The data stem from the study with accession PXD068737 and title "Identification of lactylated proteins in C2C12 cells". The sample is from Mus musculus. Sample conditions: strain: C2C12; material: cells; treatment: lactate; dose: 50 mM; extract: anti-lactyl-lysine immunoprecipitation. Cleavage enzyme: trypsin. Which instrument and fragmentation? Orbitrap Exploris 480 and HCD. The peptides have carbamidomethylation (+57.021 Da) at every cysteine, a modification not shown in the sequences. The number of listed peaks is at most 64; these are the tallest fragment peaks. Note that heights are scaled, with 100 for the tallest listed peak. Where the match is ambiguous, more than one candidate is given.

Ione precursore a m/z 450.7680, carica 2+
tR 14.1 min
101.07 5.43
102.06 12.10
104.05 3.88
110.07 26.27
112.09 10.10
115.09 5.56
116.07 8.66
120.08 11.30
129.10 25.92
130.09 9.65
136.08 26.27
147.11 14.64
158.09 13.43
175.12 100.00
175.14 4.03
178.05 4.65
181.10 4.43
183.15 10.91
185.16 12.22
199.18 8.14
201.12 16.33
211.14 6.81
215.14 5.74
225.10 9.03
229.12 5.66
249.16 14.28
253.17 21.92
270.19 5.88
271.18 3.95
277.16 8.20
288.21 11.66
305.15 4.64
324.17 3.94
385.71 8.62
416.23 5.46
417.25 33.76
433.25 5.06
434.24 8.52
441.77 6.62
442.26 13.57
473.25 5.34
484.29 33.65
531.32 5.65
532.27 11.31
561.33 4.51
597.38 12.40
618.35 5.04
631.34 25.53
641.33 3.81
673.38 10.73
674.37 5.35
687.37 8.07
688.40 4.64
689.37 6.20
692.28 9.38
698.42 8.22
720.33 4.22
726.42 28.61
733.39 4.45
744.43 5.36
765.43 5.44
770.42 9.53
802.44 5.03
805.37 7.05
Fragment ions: 175.12 is y1 | 417.25 is y3 | 532.27 is y4 | 631.34 is y5 | 270.19 is b2 | 484.29 is b4 | 597.38 is b5 | 726.42 is b6 | 158.09 is y1-NH3 | 770.42 is y6-NH3 | 385.71 is y6-NH3^2 | 253.17 is b2-NH3 | 698.42 is a6 | 442.26 is prec-NH3^2 | 201.12 is int DL-CO | 229.12 is int DL | 102.06 is imm E | 112.09 is imm R-NH3
Hits:
#1 LRVDLER	99%
Elemental formula: C38H69N13O12
Calculated mass: 899.5189 Da
Precursor error: +2.9 ppm
Protein match: Myosin-3 (Myh3, P13541)
Residues: 1045-1051
Organism: Mus musculus
Observed mass: 899.521 Da